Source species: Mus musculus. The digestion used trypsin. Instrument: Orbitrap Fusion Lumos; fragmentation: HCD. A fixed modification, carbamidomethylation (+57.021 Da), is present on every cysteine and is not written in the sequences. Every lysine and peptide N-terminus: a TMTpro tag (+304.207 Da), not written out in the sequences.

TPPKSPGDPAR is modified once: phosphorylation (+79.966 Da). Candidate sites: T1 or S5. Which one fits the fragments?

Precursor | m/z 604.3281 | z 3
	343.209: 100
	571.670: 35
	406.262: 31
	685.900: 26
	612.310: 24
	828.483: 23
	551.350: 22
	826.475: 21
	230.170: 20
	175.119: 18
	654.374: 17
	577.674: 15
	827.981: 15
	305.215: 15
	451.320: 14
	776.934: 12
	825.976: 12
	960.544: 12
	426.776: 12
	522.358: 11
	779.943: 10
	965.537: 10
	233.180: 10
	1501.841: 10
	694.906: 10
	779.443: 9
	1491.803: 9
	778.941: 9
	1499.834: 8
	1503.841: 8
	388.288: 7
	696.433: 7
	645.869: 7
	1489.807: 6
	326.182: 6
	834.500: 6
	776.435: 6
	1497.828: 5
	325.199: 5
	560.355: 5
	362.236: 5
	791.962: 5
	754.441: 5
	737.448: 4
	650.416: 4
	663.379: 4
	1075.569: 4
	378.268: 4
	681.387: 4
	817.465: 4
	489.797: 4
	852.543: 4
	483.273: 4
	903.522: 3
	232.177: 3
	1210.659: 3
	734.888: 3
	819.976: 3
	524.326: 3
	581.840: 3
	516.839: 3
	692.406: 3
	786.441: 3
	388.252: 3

Result: site S5, TPPKS(+79.97)PGDPAR. A fit to b1 at 406.262 and b4++ at 516.839 is obtained with S5 and not with T1.

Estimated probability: 0.98
Ion assignments: 175.119 is y1 +R | 343.209 is y3 +PA | 612.310 is y6 +PGD | 406.262 is b1 +T | 516.839 is b4++ +PPK | 734.888 is b8++ | 325.199 is y3-H2O | 326.182 is y3-NH3 | 654.374 is y10-H3PO4++ | 551.350 is b5-H3PO4++ | 685.900 is b8-H3PO4++ | 378.268 is a1 | 571.670 is parent-H3PO4+++ | 305.215 is whole tag